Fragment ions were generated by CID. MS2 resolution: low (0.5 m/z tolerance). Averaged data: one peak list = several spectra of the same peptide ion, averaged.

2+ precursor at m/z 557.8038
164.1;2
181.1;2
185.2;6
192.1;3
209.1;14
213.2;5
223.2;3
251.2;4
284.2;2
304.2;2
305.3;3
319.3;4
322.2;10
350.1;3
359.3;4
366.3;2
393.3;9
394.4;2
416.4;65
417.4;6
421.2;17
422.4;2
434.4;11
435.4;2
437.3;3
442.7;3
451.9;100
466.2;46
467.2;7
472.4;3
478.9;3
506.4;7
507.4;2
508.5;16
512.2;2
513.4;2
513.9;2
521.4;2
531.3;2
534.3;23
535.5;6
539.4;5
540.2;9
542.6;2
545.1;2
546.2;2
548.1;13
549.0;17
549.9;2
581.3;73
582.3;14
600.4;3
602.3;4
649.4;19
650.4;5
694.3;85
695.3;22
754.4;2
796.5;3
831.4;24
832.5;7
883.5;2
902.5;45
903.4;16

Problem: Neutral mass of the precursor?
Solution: The calculation (m/z − 1.00728) × 2 returns 1113.593 Da.

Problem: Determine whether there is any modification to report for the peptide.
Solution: Negative.

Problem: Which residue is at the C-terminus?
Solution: Residue: arginine (R).

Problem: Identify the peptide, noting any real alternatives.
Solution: VIAHIDFSGR
Confidence: 0.99

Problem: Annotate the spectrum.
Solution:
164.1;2 unassigned
181.1;2 unassigned
185.2;6 a2
192.1;3 unassigned
209.1;14 unassigned
213.2;5 b2
223.2;3 unassigned
251.2;4 unassigned
284.2;2 b3
304.2;2 unassigned
305.3;3 unassigned
319.3;4 unassigned
322.2;10 unassigned
350.1;3 unassigned
359.3;4 unassigned
366.3;2 unassigned
393.3;9 a4
394.4;2 unassigned
416.4;65 y7 2+
417.4;6 unassigned
421.2;17 b4
422.4;2 b4 M+1
434.4;11 unassigned
435.4;2 unassigned
437.3;3 unassigned
442.7;3 unassigned
451.9;100 y8 2+
466.2;46 y4
467.2;7 y4 M+1
472.4;3 unassigned
478.9;3 unassigned
506.4;7 a5
507.4;2 unassigned
508.5;16 y9 2+
512.2;2 unassigned
513.4;2 unassigned
513.9;2 unassigned
521.4;2 unassigned
531.3;2 unassigned
534.3;23 b5
535.5;6 unassigned
539.4;5 unassigned
540.2;9 unassigned
542.6;2 unassigned
545.1;2 unassigned
546.2;2 unassigned
548.1;13 unassigned
549.0;17 parent-H2O 2+
549.9;2 unassigned
581.3;73 y5
582.3;14 y5 M+1
600.4;3 unassigned
602.3;4 unassigned
649.4;19 b6
650.4;5 b6 M+1
694.3;85 y6
695.3;22 y6 M+1
754.4;2 unassigned
796.5;3 b7
831.4;24 y7
832.5;7 y7 M+1
883.5;2 unassigned
902.5;45 y8
903.4;16 y8 M+1

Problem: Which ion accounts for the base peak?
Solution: m/z: 451.9 | Ion: y8 2+ | Description: the last 8 residues (AHIDFSGR), charge 2+

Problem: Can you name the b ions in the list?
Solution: b2, b3, b4, b5, b6 and b7.